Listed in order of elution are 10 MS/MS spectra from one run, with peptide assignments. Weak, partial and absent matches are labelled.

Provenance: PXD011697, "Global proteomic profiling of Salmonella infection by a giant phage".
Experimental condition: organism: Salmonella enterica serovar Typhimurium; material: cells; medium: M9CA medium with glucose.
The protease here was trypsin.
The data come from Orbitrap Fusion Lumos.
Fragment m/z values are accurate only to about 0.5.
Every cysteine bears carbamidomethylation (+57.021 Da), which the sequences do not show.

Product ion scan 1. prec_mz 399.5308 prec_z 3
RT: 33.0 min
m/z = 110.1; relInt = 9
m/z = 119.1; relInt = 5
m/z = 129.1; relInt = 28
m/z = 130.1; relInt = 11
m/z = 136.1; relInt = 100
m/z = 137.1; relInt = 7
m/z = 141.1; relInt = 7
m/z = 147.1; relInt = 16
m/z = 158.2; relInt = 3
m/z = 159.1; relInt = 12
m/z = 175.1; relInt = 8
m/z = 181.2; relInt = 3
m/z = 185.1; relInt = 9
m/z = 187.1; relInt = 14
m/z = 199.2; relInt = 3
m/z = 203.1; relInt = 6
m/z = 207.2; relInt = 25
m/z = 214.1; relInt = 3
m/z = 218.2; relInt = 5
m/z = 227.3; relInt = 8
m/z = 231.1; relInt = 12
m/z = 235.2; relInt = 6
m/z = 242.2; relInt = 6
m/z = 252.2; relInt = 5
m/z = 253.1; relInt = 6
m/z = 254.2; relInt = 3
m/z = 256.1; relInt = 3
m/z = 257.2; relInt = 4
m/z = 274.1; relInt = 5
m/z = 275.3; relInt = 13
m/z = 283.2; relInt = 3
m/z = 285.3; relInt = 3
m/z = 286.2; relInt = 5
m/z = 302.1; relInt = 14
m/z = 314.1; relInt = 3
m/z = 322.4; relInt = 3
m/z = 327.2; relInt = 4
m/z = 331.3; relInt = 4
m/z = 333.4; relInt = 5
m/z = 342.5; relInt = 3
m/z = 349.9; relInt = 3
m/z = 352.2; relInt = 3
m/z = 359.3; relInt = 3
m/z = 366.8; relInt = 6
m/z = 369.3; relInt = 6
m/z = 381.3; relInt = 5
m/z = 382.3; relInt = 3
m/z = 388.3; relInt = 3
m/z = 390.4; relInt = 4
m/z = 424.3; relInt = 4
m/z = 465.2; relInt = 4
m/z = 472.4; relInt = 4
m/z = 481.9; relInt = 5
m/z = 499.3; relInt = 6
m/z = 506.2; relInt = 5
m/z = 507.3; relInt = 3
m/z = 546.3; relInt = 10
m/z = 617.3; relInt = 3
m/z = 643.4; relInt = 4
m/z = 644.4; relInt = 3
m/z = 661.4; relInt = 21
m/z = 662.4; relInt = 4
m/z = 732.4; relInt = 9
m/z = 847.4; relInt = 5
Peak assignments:
Y immonium	136.1
y1-H2O	129.1
y6	661.4
y1	147.1
y2	275.3
y5	546.3
y7	732.4
y7(2+)	366.8
b2	235.2
y9(2+)	481.9
y8	847.4
y6(2+)	331.3
y6 M+1	662.4
b4	465.2
y8(2+)	424.3
y3	388.3
Possible identities:
  YADDAN[Deamidated]GTIKK | 98%
Share of listed intensity explained: 46%; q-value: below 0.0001

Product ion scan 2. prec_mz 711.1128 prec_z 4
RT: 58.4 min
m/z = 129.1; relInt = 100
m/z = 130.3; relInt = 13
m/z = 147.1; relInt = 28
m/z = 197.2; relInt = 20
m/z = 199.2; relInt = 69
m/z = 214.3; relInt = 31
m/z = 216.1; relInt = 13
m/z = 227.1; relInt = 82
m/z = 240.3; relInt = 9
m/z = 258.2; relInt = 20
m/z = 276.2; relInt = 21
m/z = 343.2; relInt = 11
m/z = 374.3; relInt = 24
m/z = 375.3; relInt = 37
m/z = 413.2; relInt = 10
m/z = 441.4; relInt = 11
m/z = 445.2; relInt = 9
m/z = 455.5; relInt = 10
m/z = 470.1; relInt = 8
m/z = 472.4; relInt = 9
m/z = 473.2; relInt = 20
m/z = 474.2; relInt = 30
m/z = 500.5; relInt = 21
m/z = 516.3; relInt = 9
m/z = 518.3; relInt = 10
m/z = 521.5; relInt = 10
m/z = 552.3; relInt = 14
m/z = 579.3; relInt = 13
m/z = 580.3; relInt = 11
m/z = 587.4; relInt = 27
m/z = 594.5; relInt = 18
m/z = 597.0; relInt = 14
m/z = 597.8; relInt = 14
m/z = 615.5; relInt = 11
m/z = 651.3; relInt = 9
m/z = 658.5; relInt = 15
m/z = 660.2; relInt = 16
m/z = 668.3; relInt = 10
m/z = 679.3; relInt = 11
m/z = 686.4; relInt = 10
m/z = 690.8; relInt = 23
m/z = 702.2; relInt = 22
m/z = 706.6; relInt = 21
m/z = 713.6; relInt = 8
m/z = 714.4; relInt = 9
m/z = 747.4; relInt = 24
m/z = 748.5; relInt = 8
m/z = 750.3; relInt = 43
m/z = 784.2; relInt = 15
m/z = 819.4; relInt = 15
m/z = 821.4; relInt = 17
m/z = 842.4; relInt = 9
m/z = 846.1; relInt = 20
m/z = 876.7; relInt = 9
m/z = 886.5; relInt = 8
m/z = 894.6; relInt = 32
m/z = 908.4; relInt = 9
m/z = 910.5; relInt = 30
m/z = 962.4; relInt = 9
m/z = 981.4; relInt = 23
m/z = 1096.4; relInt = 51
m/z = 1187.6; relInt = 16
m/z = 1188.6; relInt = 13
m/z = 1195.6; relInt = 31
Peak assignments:
y1-H2O	129.1
b7-H2O	750.3
y3	375.3
y16(2+)	894.6
y4	474.2
y1	147.1
y7(2+)	374.3
y7	747.4
y2	276.2
parent-H2O(4+)	706.6
y15(2+)	846.1
y2-H2O	258.2
y11(2+)	594.5
b8-H2O	821.4
y11	1187.6
y12(2+)	658.5
y16(3+)	597.0
y11 M+1	1188.6
b6-H2O	679.3
y14(3+)	521.5
b13(2+)	714.4
b9-H2O	908.4
b16(2+)	876.7
y7 M+1	748.5
Possible identities:
  Q[Deamidated]LAM[Oxidation]HVAASKPEFVKPEDVSADVVEK | 85%
Share of listed intensity explained: 42%; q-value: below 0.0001

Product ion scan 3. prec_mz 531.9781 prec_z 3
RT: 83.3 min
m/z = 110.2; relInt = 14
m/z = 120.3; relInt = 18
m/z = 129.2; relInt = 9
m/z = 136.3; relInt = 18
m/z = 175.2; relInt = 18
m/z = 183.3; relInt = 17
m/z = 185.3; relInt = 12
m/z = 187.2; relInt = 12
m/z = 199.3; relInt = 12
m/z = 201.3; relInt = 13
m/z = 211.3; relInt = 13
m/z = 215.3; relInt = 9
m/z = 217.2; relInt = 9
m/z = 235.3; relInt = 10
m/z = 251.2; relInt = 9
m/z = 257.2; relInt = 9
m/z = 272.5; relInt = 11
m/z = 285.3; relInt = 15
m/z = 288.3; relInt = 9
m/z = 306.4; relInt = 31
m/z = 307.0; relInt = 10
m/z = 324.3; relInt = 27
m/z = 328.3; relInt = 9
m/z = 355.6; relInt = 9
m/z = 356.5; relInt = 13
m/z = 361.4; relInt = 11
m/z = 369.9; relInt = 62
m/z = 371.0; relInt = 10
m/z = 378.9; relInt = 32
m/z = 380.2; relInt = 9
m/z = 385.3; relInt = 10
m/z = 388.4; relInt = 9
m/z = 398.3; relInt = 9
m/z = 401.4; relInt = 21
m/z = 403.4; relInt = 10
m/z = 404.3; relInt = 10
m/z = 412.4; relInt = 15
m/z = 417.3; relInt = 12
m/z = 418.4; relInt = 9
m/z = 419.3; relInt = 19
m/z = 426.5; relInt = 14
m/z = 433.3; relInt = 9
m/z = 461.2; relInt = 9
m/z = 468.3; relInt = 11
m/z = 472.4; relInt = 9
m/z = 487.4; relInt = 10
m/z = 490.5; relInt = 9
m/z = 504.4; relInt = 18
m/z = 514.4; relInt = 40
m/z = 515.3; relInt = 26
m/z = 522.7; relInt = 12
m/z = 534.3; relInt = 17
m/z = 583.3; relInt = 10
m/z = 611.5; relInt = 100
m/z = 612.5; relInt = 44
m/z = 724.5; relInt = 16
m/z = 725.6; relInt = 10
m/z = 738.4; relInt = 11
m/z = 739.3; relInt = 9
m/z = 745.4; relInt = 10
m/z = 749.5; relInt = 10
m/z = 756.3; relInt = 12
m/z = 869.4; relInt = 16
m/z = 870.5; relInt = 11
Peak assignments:
y5	611.5
b6-H2O(2+)	369.9
y5 M+1	612.5
y4	514.4
b6(2+)	378.9
y5(2+)	306.4
y3	401.4
y7(2+)	419.3
y1	175.2
y6	724.5
b7	869.4
y3(2+)	201.3
b6	756.3
b6-H2O	738.4
b7 M+1	870.5
y2	288.3
b3	380.2
b5(2+)	328.3
b2	251.2
Possible identities:
  HLEM[Oxidation]QTLIPLLLR selected as M+1 | 99%
Share of listed intensity explained: 47%; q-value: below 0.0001

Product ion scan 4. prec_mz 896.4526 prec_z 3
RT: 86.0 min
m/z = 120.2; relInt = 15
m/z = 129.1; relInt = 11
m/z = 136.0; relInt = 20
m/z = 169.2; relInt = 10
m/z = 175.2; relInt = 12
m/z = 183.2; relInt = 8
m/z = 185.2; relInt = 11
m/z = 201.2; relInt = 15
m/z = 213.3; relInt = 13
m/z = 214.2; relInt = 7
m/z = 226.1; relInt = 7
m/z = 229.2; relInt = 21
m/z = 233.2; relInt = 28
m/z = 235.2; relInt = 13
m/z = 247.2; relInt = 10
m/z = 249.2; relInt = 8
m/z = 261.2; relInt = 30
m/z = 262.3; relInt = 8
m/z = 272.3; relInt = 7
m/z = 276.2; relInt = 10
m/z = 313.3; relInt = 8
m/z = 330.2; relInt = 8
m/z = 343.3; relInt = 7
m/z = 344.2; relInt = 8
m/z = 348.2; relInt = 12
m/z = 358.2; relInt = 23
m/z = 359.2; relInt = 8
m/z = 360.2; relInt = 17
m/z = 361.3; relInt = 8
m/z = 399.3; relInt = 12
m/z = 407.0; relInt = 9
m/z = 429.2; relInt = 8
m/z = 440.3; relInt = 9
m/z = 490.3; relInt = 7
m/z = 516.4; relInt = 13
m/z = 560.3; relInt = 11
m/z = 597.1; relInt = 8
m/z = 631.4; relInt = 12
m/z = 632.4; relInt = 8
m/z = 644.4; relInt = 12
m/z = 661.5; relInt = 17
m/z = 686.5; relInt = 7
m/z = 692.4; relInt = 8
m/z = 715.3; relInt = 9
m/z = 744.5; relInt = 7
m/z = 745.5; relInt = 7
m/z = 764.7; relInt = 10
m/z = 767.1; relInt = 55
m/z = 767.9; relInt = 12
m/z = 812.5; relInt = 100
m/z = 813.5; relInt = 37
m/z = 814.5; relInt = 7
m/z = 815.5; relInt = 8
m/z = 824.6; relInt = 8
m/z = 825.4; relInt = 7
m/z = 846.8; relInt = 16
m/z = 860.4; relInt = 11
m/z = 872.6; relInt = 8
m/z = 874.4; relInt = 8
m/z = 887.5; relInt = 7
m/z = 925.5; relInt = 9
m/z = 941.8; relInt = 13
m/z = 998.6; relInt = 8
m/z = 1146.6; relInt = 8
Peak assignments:
y8	812.5
y8 M+1	813.5
b2	261.2
a2	233.2
y7(2+)	358.2
b3	360.2
F immonium	120.2
y4	516.4
y6	644.4
y1	175.2
y8(2+)	407.0
y7	715.3
y9	925.5
b15-H2O(2+)	872.6
a10	1146.6
y2	272.3
Possible identities:
  LFVTSNFHLDPSQM[Oxidation]QLPAGAPFPR selected as M+1 | 90%
Share of listed intensity explained: 39%; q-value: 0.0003

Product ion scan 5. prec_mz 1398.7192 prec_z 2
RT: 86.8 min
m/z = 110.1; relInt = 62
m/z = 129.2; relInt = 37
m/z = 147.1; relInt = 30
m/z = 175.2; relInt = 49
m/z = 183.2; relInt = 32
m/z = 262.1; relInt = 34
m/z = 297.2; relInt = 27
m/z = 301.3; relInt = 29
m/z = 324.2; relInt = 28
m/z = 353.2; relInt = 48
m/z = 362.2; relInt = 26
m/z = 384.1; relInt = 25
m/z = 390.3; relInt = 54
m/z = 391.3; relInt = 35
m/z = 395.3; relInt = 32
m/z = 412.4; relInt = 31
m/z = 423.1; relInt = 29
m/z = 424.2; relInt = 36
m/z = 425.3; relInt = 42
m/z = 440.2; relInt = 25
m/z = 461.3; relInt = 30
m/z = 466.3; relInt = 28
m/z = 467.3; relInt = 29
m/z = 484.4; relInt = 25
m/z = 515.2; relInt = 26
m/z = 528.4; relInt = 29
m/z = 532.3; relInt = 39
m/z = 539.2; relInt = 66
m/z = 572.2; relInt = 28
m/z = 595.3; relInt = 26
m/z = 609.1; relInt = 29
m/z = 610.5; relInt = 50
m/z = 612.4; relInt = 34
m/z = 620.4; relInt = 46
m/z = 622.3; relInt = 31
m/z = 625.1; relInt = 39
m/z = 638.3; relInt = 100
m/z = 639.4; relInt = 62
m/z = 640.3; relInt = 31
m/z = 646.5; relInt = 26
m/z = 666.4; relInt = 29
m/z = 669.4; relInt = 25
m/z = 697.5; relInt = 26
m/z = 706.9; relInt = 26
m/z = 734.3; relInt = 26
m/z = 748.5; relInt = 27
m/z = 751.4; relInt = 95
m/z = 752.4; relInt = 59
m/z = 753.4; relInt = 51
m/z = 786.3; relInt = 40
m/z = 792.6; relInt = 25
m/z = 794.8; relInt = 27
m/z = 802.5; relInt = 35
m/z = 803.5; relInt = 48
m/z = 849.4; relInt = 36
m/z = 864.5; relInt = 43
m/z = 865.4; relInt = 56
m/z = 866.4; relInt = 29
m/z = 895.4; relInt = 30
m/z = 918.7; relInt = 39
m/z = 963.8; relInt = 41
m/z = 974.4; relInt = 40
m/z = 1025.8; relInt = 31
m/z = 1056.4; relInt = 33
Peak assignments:
H immonium	110.1
b8	865.4
y4	390.3
y9	803.5
b4	425.3
y6	532.3
y1-H2O	129.2
y1	147.1
y5	461.3
b8 M+1	866.4
y3-H2O	301.3
y6-NH3	515.2
b7-H2O	734.3
y17-H2O(2+)	792.6
Possible identities:
  SEHADVLIVNGGLGPTSDDLSALAAATAK selected as M+3 | 85%
Share of listed intensity explained: 22%; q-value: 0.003

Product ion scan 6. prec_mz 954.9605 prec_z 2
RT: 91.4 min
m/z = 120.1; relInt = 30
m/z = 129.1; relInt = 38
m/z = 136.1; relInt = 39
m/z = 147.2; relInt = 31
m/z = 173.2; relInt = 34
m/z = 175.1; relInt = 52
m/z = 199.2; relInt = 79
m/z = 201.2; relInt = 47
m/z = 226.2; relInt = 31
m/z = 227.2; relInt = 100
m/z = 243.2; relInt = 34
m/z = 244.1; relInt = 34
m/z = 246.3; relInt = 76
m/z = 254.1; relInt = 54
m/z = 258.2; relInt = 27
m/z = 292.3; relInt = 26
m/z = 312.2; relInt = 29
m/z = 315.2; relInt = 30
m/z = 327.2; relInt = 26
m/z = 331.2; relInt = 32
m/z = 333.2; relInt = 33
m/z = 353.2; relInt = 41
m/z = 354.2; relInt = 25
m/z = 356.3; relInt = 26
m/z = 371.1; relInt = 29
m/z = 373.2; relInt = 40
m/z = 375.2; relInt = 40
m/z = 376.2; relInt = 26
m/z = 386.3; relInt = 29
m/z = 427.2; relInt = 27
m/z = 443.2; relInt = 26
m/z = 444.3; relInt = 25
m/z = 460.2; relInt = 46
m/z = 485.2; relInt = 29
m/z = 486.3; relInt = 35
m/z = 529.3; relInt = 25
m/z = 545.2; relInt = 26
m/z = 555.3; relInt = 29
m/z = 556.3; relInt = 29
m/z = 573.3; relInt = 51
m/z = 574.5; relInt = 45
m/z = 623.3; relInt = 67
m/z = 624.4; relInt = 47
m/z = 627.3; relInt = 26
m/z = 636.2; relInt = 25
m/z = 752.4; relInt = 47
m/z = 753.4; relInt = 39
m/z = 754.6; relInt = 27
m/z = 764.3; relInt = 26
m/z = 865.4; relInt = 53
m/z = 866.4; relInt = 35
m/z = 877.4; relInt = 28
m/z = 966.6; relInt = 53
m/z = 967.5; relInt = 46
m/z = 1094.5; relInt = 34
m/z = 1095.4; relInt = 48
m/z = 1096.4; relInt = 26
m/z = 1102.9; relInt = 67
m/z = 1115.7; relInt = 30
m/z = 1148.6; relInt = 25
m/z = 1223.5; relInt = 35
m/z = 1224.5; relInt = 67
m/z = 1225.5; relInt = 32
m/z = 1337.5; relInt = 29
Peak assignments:
y2	246.3
y5	623.3
y7	865.4
y8	966.6
y1	175.1
b5	573.3
y6	752.4
b2	201.2
y3	375.2
y7 M+1	866.4
y10	1223.5
a2	173.2
y9	1094.5
F immonium	120.1
b5-H2O	555.3
b4-NH3	427.2
a5	545.2
b4	444.3
Possible identities:
  LSDQEIEQTLQ[Deamidated]TFEAR | 95%
Share of listed intensity explained: 31%; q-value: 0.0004

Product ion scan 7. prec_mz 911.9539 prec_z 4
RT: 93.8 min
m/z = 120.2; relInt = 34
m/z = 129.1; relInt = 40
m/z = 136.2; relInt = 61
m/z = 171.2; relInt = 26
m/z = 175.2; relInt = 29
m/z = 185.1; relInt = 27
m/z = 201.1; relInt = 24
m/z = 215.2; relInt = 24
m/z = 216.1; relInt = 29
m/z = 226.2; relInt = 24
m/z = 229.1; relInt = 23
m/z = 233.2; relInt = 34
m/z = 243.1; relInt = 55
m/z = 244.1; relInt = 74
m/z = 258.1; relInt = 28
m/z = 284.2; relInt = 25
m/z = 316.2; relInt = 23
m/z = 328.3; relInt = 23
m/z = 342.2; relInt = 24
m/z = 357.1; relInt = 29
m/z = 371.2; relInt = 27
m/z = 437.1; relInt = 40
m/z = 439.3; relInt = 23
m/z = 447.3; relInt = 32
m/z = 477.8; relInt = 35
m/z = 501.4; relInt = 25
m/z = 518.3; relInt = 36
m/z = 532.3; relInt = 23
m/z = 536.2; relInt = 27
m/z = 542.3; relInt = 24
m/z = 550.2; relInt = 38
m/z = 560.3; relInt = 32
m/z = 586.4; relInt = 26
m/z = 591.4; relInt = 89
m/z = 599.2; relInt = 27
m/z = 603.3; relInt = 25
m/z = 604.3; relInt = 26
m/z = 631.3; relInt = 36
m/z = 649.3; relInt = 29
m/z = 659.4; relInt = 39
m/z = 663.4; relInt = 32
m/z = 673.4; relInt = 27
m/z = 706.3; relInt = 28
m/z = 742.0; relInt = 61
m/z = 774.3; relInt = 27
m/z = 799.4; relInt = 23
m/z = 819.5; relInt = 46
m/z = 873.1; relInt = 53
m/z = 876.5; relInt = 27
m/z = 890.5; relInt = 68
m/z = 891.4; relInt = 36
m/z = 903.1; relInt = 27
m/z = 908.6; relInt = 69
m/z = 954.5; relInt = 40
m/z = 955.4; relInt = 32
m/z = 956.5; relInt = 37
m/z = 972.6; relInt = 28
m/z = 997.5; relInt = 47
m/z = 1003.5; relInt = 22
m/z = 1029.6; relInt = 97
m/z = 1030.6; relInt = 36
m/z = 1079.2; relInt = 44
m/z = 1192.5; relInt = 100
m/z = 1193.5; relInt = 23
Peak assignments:
y19(2+)	1029.6
y17(2+)	908.6
y14(2+)	742.0
Y immonium	136.2
y16(2+)	873.1
y20(2+)	1079.2
y6	659.4
b5-H2O	518.3
b6-H2O	631.3
y1	175.2
b6	649.3
y9 or y18(2+)	972.6
y7	774.3
b5	536.2
b3-H2O	284.2
y3-NH3	342.2
Possible identities:
  VSDYAILYGYSQQVNQAM[Oxidation]DSGLRPVVDSVNAIR | 90%
Share of listed intensity explained: 29%; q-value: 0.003

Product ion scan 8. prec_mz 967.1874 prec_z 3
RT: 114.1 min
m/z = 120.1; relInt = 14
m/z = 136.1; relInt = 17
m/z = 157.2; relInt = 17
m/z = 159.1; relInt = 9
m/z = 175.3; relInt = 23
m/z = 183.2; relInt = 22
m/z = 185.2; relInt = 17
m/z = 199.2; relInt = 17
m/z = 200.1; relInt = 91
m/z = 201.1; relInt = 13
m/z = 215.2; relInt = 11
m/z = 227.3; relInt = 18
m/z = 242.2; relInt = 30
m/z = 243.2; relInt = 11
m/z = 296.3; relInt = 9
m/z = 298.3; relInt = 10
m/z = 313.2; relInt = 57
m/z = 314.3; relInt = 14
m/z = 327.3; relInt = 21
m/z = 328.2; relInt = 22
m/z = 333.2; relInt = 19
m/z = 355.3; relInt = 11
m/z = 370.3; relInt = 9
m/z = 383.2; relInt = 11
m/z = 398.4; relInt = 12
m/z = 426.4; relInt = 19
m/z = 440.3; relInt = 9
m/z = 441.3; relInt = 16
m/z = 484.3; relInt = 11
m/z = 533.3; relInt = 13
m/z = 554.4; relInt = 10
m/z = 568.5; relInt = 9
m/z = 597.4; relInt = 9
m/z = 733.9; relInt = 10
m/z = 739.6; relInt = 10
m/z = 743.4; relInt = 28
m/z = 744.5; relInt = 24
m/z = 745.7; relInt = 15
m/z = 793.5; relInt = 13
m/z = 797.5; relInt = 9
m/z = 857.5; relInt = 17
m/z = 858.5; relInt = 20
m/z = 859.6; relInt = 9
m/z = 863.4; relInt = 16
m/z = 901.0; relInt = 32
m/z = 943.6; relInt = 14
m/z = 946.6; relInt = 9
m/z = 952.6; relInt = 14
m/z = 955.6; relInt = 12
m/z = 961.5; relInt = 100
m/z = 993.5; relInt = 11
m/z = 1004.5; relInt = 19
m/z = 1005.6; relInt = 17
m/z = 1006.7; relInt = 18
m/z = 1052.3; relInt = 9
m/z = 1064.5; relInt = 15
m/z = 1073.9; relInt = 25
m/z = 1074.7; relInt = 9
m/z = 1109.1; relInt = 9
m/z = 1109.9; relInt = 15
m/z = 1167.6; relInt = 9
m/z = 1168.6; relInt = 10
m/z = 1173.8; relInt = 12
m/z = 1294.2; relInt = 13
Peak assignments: -
Possible identities: none found

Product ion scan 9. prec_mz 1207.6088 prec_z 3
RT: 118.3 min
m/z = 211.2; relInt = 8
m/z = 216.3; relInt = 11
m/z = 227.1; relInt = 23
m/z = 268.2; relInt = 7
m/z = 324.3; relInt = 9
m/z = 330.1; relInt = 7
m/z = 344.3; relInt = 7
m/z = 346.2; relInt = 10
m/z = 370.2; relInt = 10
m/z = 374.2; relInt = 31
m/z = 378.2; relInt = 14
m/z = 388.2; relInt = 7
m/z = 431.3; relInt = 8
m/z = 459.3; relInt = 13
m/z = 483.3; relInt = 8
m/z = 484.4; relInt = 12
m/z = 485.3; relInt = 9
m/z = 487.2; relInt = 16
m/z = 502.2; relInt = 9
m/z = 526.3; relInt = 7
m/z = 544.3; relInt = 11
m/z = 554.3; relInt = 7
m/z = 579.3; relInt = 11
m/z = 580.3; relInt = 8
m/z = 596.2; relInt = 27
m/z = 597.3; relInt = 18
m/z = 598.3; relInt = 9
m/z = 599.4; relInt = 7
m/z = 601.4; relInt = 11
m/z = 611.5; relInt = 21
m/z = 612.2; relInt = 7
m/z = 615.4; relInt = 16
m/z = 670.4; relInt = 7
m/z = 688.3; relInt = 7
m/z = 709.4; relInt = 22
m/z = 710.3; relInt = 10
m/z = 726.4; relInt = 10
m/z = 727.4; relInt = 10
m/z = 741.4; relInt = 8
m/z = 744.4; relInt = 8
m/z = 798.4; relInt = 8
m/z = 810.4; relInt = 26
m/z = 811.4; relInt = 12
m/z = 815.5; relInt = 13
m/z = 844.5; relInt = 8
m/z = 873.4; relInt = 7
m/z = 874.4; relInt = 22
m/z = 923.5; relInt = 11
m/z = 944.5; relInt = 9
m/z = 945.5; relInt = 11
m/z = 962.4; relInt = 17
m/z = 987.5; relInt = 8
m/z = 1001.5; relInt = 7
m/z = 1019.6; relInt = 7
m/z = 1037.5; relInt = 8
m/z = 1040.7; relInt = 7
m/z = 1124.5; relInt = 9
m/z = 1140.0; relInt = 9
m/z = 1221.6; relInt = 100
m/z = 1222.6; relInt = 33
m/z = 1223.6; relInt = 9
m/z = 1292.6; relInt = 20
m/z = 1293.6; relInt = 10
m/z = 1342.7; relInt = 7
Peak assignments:
y11	1221.6
y11 M+1	1222.6
y5	596.2
y7	810.4
y6	709.4
y11(2+)	611.5
y12 or b26(2+)	1292.6
b9	962.4
b6	615.4
y4	378.2
b8	815.5
y7 M+1	811.4
y5-NH3	579.3
y8	923.5
b9-NH3	945.5
b7-H2O	726.4
y6 M+1	710.3
b5	502.2
y22(2+)	1140.0
b9-H2O or y19-H2O(2+)	944.5
y10	1124.5
b8-NH3	798.4
b7	744.4
y9	1037.5
b10-H2O	1001.5
b13	1342.7
Possible identities:
  ASQNTIEAFGPLLPEFLGGSADLAPSNLTLW[Dioxidation]SGSK | 40%

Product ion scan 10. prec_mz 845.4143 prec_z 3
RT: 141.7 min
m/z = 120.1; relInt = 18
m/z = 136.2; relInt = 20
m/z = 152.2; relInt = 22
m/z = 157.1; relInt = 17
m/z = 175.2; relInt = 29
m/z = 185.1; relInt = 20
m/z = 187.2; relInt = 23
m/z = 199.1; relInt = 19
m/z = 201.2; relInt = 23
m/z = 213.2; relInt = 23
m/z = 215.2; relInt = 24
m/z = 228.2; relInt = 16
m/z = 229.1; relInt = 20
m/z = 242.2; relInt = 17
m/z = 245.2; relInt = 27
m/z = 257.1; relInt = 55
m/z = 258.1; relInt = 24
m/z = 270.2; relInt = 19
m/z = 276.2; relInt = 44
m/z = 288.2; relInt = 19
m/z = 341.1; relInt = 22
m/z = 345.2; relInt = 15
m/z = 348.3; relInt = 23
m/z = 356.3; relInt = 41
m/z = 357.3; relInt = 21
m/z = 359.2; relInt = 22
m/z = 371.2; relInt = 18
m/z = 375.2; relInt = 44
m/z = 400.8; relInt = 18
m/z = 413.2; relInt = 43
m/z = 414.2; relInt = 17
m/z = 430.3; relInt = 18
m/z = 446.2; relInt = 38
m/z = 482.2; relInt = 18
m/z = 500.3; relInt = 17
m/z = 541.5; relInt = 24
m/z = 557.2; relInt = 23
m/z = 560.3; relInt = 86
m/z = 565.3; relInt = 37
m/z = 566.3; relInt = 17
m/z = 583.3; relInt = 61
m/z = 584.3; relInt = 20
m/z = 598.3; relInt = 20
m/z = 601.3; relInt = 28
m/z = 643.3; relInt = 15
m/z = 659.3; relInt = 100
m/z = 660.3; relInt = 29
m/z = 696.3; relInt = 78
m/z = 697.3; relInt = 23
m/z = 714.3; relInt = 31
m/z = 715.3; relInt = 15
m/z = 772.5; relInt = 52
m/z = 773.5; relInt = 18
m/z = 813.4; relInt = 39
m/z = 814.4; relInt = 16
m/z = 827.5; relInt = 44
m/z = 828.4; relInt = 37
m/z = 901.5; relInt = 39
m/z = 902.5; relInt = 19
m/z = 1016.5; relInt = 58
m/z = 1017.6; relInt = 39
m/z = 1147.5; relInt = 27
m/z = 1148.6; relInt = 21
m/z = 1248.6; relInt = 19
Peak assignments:
y6	659.3
y5	560.3
b7-H2O	696.3
y9	1016.5
b2	257.1
y7	772.5
y2	276.2
y3	375.2
b4	413.2
b3	356.3
b8	813.4
y9 M+1	1017.6
y8	901.5
y4	446.2
b7	714.3
y6 M+1	660.3
y1	175.2
b6	601.3
y10	1147.5
b7-H2O M+1	697.3
y10 M+1	1148.6
a2	229.1
y11	1248.6
y8 M+1	902.5
y7 M+1	773.5
b5-H2O	482.2
y1-H2O	157.1
b5	500.3
b8 M+1	814.4
b7 M+1	715.3
Possible identities:
  [Acetyl]-VDVGSTLVESAGETMDEIVNAVTR | 90%
Share of listed intensity explained: 58%; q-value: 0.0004